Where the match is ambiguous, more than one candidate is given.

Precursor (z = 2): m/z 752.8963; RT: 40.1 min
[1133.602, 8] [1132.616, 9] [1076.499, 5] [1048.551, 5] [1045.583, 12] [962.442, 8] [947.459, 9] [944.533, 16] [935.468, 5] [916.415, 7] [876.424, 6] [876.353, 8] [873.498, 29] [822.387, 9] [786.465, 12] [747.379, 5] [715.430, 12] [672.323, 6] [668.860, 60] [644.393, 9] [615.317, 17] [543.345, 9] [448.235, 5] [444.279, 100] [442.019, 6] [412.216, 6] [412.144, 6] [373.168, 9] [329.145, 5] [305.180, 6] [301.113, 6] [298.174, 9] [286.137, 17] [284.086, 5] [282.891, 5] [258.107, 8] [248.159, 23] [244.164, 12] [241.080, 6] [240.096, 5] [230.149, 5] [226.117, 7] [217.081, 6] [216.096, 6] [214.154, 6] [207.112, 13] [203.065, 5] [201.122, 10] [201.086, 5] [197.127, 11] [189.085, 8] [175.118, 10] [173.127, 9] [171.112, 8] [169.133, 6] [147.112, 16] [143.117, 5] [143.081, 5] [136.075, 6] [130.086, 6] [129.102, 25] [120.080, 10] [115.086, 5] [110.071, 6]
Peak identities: 444.279 is y4+, 873.498 is y9+, 129.102 is y1-H2O+, 248.159 is y2+, 286.137 is b3+, 944.533 is y10+, 147.112 is y1+, 786.465 is y8+, 1045.583 is y11+, 715.430 is y7+, 197.127 is int(VP), 201.122 is int(TV), 543.345 is y5+, 644.393 is y6+, 298.174 is int(TVP), 1132.616 is y12+, 373.168 is b4+, 173.127 is int(TV-CO), 171.112 is b2+, 189.085 is int(ST), 962.442 is b11+, 130.086 is y1-NH3+, 169.133 is int(VP-CO), 230.149 is y2-H2O+, 203.065 is int(DS), 115.086 is int(AA-CO), 143.117 is a2+, 143.081 is int(AA)
Call: LGDSSTASAATVPVTK
Confidence: 99%
Mods: none; Molecular formula: C63H109N17O25; Monoisotopic mass: 1503.7781 Da; Precursor mass error: -0.0 ppm; Intensity explained: 57%; Bonds covered: 13 of 15; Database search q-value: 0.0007; Observed mass: 1503.778 Da; Order taken from the database: L1-G2, P13-V14

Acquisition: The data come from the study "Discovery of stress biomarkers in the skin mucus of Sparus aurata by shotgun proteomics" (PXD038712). The biological source of the sample is Sparus aurata. Recorded for this sample: material: skin mucus; treatment: hypoxia. The peptides come from proteins digested with trypsin. Data were collected on Q Exactive.